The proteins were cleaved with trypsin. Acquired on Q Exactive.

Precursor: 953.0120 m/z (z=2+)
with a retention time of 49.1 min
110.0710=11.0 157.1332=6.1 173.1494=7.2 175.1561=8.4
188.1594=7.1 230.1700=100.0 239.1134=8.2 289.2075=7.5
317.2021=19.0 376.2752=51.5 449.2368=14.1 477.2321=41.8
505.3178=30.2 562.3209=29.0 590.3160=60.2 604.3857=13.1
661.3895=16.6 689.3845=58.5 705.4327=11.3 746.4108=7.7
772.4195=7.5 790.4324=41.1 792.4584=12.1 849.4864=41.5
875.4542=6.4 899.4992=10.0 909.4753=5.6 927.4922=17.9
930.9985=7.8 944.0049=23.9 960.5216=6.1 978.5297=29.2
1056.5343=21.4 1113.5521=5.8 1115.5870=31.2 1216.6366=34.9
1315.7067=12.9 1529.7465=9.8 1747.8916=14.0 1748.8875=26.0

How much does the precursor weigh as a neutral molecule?
1904.009 Da, found by subtracting 1.00728 from the m/z and multiplying the difference by 2.

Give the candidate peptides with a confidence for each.
(tmt)-SC(cam)LVTHEGSTVEK(tmt), 0.99

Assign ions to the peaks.
cleaved tag = 230.1700, b3 = 590.3160, b4 = 689.3845, y1 = 376.2752, b2 = 477.2321, y6 = 849.4864, b5 = 790.4324, y9 = 1216.6366, y8 = 1115.5870, y2 = 505.3178, y7 = 978.5297, a3 = 562.3209, precursor-H2O^2 = 944.0049, b7 = 1056.5343, b1 = 317.2021, b6 = 927.4922, a4 = 661.3895, a2 = 449.2368, y3 = 604.3857, y10 = 1315.7067, y5 = 792.4584, y4 = 705.4327, immonium H = 110.0710, a6 = 899.4992, b12 = 1529.7465, internal TH = 239.1134, b5-H2O = 772.4195, a1 = 289.2075, y7-H2O = 960.5216, b8 = 1113.5521, b6-H2O = 909.4753

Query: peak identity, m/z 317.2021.
That's b1 at m/z 317.2021, in other words the first residue (S), charge 1+.

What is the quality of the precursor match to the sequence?
Error in ppm: +0.8 (calculated m/z 953.0112).